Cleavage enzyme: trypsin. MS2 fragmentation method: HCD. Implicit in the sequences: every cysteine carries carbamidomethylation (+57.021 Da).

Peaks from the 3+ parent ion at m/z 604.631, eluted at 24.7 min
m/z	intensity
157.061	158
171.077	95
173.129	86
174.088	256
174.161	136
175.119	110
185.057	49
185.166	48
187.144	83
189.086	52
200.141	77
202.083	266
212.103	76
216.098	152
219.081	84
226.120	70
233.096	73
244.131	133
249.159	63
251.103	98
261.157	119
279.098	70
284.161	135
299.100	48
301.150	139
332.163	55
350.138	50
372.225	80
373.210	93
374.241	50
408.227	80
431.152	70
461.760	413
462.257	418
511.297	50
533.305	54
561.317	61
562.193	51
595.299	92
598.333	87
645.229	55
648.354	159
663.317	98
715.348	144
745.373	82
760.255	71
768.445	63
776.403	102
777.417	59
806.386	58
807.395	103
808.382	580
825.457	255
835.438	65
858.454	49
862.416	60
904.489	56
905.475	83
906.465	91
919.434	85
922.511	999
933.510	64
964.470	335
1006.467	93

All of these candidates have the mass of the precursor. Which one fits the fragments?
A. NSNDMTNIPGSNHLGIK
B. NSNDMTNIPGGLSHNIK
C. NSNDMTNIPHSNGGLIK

Which one? B, NSNDMTNIPGGLSHNIK. Match counts for b and y ions: 7 for A, 10 for B and 7 for C.

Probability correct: 98%
Annotated peaks: 174.088: a2+, 185.057: b2-NH3+, 202.083: b2+, 212.103: int PGG, 299.100: b3-NH3+, 374.241: y3+, 431.152: b4+, 461.760: y9++, 511.297: y4+, 562.193: b5+, 598.333: y5+, 645.229: b6-H2O+, 760.255: b7-NH3+, 768.445: y7+, 825.457: y8+, 904.489: y9-H2O+, 905.475: y9-NH3+, 922.511: y9+